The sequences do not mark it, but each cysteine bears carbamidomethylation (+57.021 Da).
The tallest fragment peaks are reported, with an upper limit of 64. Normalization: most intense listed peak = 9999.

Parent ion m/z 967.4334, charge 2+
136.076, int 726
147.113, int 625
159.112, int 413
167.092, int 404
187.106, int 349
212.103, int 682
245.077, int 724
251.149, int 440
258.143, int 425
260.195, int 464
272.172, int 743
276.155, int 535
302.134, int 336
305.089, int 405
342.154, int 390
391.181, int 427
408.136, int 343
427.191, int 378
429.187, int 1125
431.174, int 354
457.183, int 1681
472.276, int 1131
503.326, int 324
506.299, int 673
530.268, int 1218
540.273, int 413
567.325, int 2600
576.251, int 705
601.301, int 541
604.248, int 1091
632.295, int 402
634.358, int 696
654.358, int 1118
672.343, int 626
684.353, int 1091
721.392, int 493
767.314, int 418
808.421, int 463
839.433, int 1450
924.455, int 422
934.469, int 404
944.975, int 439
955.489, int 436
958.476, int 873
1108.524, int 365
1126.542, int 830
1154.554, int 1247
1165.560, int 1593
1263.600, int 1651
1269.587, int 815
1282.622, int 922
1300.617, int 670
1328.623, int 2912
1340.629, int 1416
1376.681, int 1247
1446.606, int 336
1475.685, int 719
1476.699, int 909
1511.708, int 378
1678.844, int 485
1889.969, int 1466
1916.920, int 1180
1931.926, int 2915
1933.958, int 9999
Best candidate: SVDEYADWEGQSPPTPR
How sure: almost certain
Modifications: none | Elemental formula: C84H120N22O31 | Share of listed intensity explained: 19% | Residues the ladder does not order: S1-V2, W8-E9, G10-Q11, P13-T15, P16-R17
Marked peaks:
567.325 → y5
839.433 → y8
1340.629 → y12
1154.554 → y10
654.358 → y6
1269.587 → y11
272.172 → y2
136.076 → imm Y
159.112 → a2
431.174 → b4
187.106 → b2
302.134 → b3
1446.606 → b13-H2O

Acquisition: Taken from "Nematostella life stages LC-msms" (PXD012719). The origin of the sample is Nematostella vectensis. The protease used was trypsin. The instrument in this experiment was Q Exactive. Where isotope peaks gave a fragment's charge, it was converted to its singly charged m/z.